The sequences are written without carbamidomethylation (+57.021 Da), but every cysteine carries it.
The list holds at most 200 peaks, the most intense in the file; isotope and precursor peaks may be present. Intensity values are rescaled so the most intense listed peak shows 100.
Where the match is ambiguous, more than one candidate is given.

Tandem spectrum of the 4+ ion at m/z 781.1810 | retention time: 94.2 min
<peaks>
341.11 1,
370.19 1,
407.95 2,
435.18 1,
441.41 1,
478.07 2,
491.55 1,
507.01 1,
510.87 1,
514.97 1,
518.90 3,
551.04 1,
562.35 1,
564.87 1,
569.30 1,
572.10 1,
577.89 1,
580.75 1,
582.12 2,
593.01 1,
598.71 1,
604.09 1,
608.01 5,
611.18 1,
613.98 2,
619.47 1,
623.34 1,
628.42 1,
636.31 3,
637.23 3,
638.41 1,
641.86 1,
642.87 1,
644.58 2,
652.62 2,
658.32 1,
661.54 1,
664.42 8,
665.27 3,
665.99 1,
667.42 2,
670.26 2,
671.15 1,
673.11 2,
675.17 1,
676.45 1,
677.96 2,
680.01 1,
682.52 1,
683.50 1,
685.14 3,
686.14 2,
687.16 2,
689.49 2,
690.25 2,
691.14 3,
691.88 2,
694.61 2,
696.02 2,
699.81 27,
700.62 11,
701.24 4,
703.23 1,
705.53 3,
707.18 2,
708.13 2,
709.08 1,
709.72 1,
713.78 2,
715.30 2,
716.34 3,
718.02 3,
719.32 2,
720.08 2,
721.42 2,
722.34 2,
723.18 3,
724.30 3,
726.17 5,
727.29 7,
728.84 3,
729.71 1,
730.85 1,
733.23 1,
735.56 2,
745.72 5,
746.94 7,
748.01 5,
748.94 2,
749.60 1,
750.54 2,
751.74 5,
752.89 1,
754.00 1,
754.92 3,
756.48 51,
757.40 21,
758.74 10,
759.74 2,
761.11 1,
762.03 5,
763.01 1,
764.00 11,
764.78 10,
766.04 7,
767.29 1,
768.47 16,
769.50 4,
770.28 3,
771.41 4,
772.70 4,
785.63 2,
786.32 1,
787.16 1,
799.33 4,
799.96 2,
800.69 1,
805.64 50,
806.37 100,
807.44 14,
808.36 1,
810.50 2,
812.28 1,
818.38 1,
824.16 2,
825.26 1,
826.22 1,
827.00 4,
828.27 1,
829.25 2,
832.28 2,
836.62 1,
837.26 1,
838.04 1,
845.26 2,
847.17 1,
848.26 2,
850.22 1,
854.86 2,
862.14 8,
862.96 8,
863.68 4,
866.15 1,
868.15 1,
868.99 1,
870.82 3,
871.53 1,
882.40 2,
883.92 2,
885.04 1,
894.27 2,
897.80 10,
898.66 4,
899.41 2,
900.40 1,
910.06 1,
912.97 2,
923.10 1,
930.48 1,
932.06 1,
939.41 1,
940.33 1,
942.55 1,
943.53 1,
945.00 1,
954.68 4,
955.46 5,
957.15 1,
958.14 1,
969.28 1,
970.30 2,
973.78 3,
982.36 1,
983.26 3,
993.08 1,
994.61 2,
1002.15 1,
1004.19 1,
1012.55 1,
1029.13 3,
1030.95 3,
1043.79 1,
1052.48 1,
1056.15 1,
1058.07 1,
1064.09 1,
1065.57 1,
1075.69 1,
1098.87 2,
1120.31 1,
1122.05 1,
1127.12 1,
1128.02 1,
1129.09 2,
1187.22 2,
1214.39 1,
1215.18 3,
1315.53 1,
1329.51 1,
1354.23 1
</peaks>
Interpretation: IVDLATLTGACVIALGPSIAGVFTPHDTLAK
Assignment confidence: 98%
Runners-up: none found
Mods: only the fixed ones
Chemical formula: C141H233N35O42S
Calculated monoisotopic mass: 3120.6893 Da
Mass error: +1.8 ppm
Matched intensity: 32%
Backbone bonds with an ion: 6 of 30
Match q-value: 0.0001
Precursor neutral mass: 3120.695 Da
Stretches of unproven order: I1-A10, C11-V12, G16-F23, T24-K31
Explained peaks: 699.81: b14^2, 756.48: b15^2, 768.47: y15-H2O^2, 806.37: y16^2, 862.14: y17^2, 882.40: y8, 897.80: y18^2, 954.68: y19^2, 955.46: b10

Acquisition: The protease here was trypsin. The experiment used CID for fragmentation. Fragment tolerance: 0.5 m/z.